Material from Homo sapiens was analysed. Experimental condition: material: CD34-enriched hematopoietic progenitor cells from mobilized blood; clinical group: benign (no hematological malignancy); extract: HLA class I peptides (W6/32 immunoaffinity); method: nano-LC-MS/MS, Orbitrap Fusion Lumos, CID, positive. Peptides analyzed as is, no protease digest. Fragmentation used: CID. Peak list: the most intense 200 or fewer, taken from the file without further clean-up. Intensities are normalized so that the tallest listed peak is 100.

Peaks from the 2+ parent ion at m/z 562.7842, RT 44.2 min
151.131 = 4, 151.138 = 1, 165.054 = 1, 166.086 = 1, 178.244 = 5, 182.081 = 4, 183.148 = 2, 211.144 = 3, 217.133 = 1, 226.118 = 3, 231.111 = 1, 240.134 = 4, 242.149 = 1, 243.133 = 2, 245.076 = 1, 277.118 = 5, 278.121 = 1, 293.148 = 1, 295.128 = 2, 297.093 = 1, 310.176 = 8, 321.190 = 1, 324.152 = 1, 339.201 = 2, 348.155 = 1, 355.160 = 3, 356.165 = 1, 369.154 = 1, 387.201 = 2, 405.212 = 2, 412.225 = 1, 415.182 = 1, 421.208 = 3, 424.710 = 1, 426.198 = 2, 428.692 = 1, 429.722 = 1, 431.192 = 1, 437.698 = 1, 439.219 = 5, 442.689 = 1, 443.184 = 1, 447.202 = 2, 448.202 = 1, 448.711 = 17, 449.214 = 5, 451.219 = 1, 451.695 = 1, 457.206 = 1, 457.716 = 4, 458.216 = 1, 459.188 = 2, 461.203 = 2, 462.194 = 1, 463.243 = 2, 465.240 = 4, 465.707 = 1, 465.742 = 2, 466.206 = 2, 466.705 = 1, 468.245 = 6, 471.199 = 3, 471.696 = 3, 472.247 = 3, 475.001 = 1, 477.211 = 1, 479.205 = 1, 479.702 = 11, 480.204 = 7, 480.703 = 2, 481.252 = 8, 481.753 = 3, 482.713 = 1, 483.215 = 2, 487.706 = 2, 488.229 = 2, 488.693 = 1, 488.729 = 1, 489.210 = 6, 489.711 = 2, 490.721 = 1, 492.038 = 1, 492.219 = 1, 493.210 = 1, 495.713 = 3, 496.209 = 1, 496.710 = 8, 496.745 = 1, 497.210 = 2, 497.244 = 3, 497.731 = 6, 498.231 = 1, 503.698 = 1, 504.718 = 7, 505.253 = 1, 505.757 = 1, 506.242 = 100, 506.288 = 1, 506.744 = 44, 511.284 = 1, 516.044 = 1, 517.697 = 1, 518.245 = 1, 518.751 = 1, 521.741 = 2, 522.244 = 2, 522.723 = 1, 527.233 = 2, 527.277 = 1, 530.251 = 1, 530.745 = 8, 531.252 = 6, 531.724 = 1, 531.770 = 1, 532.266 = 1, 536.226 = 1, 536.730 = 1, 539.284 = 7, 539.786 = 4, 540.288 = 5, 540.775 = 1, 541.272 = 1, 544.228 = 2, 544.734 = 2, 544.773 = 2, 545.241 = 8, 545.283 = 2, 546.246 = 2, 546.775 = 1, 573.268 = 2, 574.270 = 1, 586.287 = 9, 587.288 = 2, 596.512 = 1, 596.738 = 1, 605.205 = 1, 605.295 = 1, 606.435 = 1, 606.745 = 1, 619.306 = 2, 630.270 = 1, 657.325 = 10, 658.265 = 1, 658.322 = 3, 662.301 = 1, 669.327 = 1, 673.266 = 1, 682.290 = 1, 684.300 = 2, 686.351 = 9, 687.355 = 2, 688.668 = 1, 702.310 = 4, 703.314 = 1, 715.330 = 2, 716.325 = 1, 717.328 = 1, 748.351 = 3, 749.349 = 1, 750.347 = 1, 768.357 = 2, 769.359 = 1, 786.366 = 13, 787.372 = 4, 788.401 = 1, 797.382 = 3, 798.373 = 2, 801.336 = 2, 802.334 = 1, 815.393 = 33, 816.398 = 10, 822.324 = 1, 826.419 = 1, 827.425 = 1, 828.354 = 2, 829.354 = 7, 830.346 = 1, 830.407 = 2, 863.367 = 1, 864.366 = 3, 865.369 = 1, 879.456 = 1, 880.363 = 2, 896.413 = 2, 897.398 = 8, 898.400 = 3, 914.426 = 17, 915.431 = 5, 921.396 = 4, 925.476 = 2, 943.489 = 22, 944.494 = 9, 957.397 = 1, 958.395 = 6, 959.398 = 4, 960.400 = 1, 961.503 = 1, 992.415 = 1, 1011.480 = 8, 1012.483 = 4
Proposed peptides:
- LPQEAFEKY [0.99]
Modifications: none | Formula: C53H77N11O16 | Order not shown by the fragments: none
Annotation: y1+ (182.081), a2+ (183.148), b2+ (211.144), internal PQ (226.118), internal FE (277.118), internal FE isotope (278.121), y2-NH3+ (293.148), y2+ (310.176), b3-H2O+ (321.190), b3+ (339.201), internal EAF (348.155), internal PQE (355.160), internal PQE isotope (356.165), internal FEK-H2O (387.201), internal FEK (405.212), y3-H2O+ (421.208), internal PQEA (426.198), y3+ (439.219), y7-H2O++ (448.711), y7-H2O++ isotope (449.214), b4-NH3+ (451.219), y7++ (457.716), y7++ isotope (458.216), b8-H2O++ (463.243), b4+ (468.245), b8++ (472.247), y8-NH3++ (497.731), y8-NH3++ isotope (498.231), y8++ (506.242), y8++ isotope (506.744), a5+ (511.284), b5+ (539.284), b5+ isotope (540.288), internal PQEAF (573.268), internal PQEAF isotope (574.270), y4+ (586.287), y4+ isotope (587.288), y5+ (657.325), y5+ isotope (658.322), b6-NH3+ (669.327), b6+ (686.351), b6+ isotope (687.355), internal PQEAFE (702.310), internal PQEAFE isotope (703.314), y6-H2O+ (768.357), y6-H2O+ isotope (769.359), y6+ (786.366), y6+ isotope (787.372), b7-H2O+ (797.382), b7-NH3+ (798.373), b7+ (815.393), b7+ isotope (816.398), y7-H2O+ (896.413), y7-NH3+ (897.398), y7-NH3+ isotope (898.400), y7+ (914.426), y7+ isotope (915.431), b8-H2O+ (925.476), b8+ (943.489), b8+ isotope (944.494), y8+ (1011.480), y8+ isotope (1012.483)